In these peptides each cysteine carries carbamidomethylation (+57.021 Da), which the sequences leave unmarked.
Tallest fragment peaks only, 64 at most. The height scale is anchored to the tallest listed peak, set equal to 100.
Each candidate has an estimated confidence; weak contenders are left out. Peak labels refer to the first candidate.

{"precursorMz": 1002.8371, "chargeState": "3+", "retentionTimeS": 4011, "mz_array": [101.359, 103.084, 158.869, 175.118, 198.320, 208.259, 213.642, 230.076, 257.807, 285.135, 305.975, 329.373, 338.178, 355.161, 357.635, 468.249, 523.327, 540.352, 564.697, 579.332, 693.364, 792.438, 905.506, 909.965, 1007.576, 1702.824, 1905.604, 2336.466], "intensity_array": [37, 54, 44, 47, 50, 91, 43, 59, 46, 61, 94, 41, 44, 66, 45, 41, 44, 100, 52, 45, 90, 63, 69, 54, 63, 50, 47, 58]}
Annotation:
175.118,y(1)+
338.178,y(2)+
579.332,y(4)+
693.364,y(5)+
792.438,y(6)+
905.506,y(7)+
540.352,b(5)+
1007.576,b(9)+
523.327,b(5)-NH3+
355.161,internal PEQ
Ranked matches:
#1 KALNIPEQLPQWDM[+15.9949]CNFLVNLQYR (90%)
Molecular formula: C135H208N36O38S2
Calculated mass: 3005.4892 Da
Backbone bonds with an ion: 8 of 23
Protein: Lysosomal protective protein (CTSA, P10619)
Protein positions: 348-371
Measured neutral mass: 3005.489 Da
Order taken from the database: K1-I5, P6-L9, P10-F17, L21-Q22

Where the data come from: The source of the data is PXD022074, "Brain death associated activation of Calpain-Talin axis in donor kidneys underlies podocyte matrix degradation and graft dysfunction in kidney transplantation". The sample originates from Homo sapiens. Sample details: run type: fraction series; material: kidney cortex biopsy, pooled; fraction: gel slice 21. The proteins were cleaved with trypsin. The mass spectrometer was Q Exactive HF.